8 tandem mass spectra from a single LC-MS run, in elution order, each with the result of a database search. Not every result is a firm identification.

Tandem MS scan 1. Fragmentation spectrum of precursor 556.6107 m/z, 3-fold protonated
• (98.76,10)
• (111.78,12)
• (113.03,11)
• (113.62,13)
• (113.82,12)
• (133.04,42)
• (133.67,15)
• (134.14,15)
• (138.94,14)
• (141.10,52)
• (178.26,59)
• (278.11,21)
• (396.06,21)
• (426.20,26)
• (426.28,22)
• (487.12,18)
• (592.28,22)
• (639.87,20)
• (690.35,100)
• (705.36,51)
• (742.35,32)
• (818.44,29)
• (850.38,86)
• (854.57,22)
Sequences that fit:
* K[Carbamidomethyl]NYELLC[Carbamidomethyl]GDNTRK, 20%
* [Carbamidomethyl]-KNYELLC[Carbamidomethyl]GDNTRK, 15%
Same sequence; the site is what is uncertain.
Peak identities for the first candidate: {"imm(C(cam))": 133.04, "y6": 690.35, "b5": 705.36, "b6": 818.44, "y7": 850.38}

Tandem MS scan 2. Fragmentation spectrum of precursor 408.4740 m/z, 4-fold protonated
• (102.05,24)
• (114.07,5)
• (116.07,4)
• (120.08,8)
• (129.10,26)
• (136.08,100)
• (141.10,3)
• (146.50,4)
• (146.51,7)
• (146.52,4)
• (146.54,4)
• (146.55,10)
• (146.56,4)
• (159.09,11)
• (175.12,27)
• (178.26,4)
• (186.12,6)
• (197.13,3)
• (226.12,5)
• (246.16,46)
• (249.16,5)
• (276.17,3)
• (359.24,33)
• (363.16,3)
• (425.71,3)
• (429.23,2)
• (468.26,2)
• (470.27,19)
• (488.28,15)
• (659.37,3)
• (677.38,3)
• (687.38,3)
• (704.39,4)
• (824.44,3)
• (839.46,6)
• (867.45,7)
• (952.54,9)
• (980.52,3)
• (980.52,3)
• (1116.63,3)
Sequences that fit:
* KFWGK[Carbamidomethyl]YLYEIAR, 50%
* [Carbamidomethyl]-KFWGKYLYEIAR, 20%
Same sequence; the site is what is uncertain.
Peak identities for the first candidate: {"imm(E)": 102.05, "imm(F)": 120.08, "imm(Y)": 136.08, "imm(W)": 159.09, "y1": 175.12, "y2": 246.16, "b2": 276.17, "y3": 359.24, "b6-NH3^2": 425.71, "WGK[Carbamidomethyl] internal": 429.23, "y4-H2O": 470.27, "y4": 488.28, "b5": 704.39, "a6": 839.46, "b6": 867.45, "a7": 952.54, "b7": 980.52}

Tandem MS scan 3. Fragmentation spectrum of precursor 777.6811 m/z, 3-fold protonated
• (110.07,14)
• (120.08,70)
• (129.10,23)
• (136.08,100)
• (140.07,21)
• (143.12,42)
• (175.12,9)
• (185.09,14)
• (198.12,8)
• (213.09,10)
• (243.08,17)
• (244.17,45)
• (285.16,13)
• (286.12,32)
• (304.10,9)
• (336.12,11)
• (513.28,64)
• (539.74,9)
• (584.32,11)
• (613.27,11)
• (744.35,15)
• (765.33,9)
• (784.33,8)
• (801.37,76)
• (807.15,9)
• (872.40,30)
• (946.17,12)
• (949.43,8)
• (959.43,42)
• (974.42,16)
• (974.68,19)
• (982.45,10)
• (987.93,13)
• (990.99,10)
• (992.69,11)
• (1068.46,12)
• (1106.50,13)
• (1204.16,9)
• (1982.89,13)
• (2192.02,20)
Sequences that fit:
* [Carbamidomethyl]-INNC[Carbamidomethyl]KFDEFFSAGC[Carbamidomethyl]APGSPR, 70%
Peak identities: {"imm(F)": 120.08, "a1": 143.12, "y1": 175.12, "SP internal": 185.09, "b2": 285.16, "y5": 513.28, "b8^2": 539.74, "y6": 584.32, "b9^2": 613.27, "y7": 744.35, "y8-NH3": 784.33, "y8": 801.37, "y9": 872.40, "b7": 949.43, "y10": 959.43, "y11": 1106.50}

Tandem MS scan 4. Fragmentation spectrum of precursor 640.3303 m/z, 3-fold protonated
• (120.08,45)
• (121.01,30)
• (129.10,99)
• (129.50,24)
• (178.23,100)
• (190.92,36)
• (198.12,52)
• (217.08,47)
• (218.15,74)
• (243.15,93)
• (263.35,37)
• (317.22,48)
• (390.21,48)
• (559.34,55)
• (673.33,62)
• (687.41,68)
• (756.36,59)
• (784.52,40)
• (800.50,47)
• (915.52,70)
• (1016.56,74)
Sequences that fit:
* [Carbamidomethyl]-GKFPDATETDLQELVAK, 55%
* GK[Carbamidomethyl]FPDATETDLQELVAK, 15%
Same sequence; the site is what is uncertain.
Peak identities for the first candidate: {"imm(F)": 120.08, "y1-H2O": 129.10, "TD internal": 217.08, "y2": 218.15, "b2": 243.15, "y3": 317.22, "b3": 390.21, "y5": 559.34, "b6": 673.33, "y6": 687.41, "b7-H2O": 756.36, "y7": 800.50, "y8": 915.52, "y9": 1016.56}

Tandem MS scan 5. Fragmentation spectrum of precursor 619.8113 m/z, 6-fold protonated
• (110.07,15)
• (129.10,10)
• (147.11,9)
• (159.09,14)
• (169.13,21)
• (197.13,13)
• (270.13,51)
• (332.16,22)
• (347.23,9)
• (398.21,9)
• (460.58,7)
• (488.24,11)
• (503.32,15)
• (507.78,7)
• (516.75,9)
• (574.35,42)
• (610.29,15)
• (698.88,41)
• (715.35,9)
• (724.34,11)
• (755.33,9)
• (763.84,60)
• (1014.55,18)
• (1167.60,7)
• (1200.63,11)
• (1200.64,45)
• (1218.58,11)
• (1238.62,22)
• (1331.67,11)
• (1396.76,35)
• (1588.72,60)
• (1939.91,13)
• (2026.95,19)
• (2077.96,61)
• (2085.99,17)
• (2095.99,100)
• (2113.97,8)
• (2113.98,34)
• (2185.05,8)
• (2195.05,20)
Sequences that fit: not identified

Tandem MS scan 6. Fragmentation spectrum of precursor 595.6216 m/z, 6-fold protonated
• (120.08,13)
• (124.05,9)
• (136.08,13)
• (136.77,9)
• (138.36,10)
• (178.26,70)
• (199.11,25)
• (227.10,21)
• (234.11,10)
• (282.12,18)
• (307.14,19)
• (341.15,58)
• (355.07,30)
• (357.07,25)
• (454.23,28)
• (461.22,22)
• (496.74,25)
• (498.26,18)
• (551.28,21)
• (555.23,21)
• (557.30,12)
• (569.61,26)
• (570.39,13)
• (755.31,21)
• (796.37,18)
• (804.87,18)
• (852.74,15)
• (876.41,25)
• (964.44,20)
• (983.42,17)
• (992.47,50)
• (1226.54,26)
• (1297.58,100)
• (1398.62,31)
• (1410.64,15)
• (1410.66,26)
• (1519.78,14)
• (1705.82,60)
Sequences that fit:
* SH[Carbamidomethyl]C[Carbamidomethyl]IAEVEKDAIPENLPPLTADFAEDKDVC[Carbamidomethyl]K, 25%
* [Carbamidomethyl]-SHC[Carbamidomethyl]IAEVEKDAIPENLPPLTADFAEDKDVC[Carbamidomethyl]K, 10%
Same sequence; the site is what is uncertain.
Peak identities for the first candidate: {"imm(F)": 120.08, "PE-CO internal": 199.11, "PE internal": 227.10, "b2": 282.12, "y2": 307.14, "PEN internal": 341.15, "IPEN internal": 454.23, "PLTAD internal": 498.26, "PENLP internal": 551.28, "b4": 555.23, "b6": 755.31, "y14-NH3^2": 796.37, "y14^2": 804.87, "y8": 964.44, "b8": 983.42, "b10": 1226.54, "b11": 1297.58, "y12": 1398.62, "b12": 1410.66, "y15": 1705.82}

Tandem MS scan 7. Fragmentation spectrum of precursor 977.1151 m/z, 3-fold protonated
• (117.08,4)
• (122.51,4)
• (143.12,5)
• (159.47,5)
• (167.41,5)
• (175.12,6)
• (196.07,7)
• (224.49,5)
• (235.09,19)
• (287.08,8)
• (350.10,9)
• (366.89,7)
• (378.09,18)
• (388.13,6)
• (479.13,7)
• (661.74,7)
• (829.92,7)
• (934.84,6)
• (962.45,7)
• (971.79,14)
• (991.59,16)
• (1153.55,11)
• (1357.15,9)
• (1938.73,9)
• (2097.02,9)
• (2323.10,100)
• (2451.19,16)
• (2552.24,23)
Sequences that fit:
* [Carbamidomethyl]-C[Carbamidomethyl]C[Carbamidomethyl]TKPESERMPC[Carbamidomethyl]TEDYLSLILNR, 40%
Peak identities: {"y1": 175.12, "a2": 350.10, "b2": 378.09, "b3": 479.13, "y8": 991.59, "y19-NH3^2": 1153.55, "b15": 1938.73, "y17": 2097.02, "y19": 2323.10, "y20": 2451.19, "y21": 2552.24}

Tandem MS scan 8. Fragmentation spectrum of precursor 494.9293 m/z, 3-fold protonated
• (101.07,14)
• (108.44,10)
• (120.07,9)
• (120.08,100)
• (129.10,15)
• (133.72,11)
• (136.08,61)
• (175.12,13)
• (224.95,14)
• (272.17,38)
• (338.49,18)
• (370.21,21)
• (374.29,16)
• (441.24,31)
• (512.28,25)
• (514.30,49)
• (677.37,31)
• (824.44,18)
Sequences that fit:
* [Carbamidomethyl]-AIQAAFFYLEPR, 75%
Peak identities: {"a1": 101.07, "imm(F)": 120.08, "imm(Y)": 136.08, "y1": 175.12, "y2": 272.17, "b3": 370.21, "b4": 441.24, "b5": 512.28, "y4": 514.30, "y5": 677.37, "y6": 824.44}

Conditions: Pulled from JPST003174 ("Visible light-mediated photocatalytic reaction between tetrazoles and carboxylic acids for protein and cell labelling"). Conditions of this sample: material: bovine serum albumin protein. The digestion used trypsin. Acquired with HCD fragmentation.